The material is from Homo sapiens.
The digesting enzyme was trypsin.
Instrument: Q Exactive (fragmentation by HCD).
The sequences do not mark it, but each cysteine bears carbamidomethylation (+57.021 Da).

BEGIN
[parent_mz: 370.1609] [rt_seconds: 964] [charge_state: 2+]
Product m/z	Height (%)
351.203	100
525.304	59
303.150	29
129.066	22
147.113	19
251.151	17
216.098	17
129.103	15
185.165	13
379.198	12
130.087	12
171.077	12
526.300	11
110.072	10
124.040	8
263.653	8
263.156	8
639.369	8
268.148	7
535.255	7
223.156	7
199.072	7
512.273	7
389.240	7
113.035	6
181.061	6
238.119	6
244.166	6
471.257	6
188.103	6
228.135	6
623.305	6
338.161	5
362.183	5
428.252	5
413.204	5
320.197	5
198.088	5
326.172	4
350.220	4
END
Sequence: GM(+15.99)GSM(+15.99)PK 0.90
Formula: C28H50N8O11S2
Explained intensity: 15%
Backbone bonds with an ion: 3 of 6
Neutral mass: 738.307 Da
Matched peaks:
mz,ion
129.103,y1-H2O
130.087,y1-NH3
147.113,y1
198.088,b3-CH4SO
244.166,y2
338.161,precursor-CH4SO(2+)
471.257,y5-CH4SO
535.255,y5